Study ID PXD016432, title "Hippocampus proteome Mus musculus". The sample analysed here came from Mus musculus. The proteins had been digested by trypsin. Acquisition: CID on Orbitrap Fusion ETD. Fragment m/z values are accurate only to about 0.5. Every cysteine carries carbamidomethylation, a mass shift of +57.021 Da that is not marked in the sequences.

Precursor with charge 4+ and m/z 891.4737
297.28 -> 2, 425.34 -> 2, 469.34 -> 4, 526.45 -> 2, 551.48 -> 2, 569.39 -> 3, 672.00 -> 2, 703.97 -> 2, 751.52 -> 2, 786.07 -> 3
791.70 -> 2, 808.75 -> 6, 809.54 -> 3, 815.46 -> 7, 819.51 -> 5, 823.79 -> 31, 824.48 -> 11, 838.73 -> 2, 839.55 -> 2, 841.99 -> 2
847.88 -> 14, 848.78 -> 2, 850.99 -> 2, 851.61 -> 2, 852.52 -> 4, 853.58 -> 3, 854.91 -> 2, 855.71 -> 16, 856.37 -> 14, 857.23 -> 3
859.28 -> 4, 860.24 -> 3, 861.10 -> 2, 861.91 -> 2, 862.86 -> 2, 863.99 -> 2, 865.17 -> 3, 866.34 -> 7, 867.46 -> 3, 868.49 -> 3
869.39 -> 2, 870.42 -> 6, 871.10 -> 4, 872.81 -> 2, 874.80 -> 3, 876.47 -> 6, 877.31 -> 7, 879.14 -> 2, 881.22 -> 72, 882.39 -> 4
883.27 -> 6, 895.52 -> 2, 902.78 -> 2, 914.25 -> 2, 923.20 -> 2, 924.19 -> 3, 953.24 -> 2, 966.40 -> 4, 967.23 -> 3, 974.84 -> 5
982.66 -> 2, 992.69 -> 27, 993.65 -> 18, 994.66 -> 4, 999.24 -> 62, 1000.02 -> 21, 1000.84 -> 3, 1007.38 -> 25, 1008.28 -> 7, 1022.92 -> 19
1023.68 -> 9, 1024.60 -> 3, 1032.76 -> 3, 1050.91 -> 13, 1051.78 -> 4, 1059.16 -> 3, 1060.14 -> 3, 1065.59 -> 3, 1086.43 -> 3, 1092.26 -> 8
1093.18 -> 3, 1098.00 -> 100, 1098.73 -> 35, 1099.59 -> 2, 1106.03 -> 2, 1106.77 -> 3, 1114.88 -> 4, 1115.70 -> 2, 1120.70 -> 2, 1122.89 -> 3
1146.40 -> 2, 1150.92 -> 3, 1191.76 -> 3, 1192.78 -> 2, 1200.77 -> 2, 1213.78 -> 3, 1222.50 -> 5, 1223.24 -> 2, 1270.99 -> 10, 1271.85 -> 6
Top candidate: [Carbamyl]-TKPQAPGTAKPSQQSPAQTPAQQAKPVAQQPGPAK
Estimated probability: 0.65
Not ruled out: anything else (confidence 0.35)
Fragment assignments:
- 469.34: y5
- 992.69: y10
- 1191.76: y12
- 1007.38: y20 2+
- 1050.91: y21 2+
- 1270.99: y25 2+
- 847.88: y25 3+
- 999.24: y30 3+
- 1098.00: y33 3+
- 569.39: b5
- 824.48: b8
- 1022.92: y31 3+ or b20 2+
- 993.65: y10 isotope
- 1192.78: y12 isotope